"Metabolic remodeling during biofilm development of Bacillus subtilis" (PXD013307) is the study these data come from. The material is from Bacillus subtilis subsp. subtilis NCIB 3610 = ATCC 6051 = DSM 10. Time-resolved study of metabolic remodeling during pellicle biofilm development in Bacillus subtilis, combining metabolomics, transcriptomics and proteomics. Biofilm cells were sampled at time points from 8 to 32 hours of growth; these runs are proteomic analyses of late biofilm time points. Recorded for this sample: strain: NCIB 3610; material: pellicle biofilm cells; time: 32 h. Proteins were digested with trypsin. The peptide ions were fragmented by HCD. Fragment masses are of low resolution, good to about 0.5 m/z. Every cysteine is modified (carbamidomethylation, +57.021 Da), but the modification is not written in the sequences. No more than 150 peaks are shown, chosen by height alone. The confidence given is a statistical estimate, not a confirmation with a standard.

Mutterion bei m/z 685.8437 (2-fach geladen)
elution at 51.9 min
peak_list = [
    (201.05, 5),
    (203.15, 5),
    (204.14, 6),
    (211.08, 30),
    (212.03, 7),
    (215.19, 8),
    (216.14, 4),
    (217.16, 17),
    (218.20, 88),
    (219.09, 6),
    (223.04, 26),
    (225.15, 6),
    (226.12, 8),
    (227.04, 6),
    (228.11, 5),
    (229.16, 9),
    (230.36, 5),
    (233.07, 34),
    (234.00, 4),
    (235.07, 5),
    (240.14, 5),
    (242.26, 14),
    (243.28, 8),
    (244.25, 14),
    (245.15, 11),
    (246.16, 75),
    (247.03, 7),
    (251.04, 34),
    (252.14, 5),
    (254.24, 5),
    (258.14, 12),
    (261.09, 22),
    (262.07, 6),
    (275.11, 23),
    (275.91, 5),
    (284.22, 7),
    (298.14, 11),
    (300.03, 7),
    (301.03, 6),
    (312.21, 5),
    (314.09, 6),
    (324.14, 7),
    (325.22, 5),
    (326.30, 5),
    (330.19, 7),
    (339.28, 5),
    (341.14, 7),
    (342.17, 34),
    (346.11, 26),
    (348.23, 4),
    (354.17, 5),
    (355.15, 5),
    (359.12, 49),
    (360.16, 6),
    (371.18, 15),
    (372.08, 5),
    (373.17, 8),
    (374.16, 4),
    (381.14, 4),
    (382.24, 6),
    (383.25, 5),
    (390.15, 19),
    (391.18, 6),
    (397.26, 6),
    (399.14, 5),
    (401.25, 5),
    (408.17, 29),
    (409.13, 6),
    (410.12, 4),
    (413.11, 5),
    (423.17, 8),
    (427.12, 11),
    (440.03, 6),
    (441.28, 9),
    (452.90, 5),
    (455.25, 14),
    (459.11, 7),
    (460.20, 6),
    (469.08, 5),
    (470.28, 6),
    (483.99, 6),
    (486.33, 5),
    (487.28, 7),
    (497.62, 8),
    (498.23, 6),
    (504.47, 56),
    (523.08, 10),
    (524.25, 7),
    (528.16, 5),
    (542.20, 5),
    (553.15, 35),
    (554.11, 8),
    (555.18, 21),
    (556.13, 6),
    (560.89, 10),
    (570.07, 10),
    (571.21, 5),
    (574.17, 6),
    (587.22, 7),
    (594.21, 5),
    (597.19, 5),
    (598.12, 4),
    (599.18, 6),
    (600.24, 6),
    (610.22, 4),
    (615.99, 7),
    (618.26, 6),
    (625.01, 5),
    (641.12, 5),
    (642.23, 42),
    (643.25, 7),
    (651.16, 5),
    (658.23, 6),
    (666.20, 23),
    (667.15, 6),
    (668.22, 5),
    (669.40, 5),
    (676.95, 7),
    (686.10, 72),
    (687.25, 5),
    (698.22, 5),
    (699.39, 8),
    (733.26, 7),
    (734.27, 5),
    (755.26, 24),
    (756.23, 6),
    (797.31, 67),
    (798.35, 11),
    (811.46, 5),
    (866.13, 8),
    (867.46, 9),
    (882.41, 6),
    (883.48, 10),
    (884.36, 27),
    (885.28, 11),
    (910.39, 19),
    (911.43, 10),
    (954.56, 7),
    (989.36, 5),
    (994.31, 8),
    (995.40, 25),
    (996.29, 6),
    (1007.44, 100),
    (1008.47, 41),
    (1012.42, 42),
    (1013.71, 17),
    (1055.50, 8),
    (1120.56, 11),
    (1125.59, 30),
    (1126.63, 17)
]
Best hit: NMIQEISFFNK
Conf.: almost certain, 99%
PTMs: none
Formula: C62H95N15O18S
Calculated mass: 1369.6700 Da
Matched intensity: 27%
Bond coverage: 8 of 10
From protein: Putative S-adenosyl-L-methionine-dependent methyltransferase YktD (yktD, Q45500)
Location: 49-59
Taxon: Bacillus subtilis
Measured neutral mass: 1369.673 Da
Annotated peaks: y2 261.09, y3 408.17, y4 555.18, y5 642.23, y6 755.26, y7 884.36, y8 1012.42, y9 1125.59, b2 246.16, b3 359.12, y3-H2O 390.15, y8-NH3 995.40, b3-H2O 341.14, b3-NH3 342.17, b4-H2O 469.08, b5-NH3 599.18, b3 M+1 360.16, y3 M+1 409.13, y4 M+1 556.13, y5 M+1 643.25, y6 M+1 756.23, y7 M+1 885.28, y8-NH3 M+1 996.29, y9 M+1 1126.63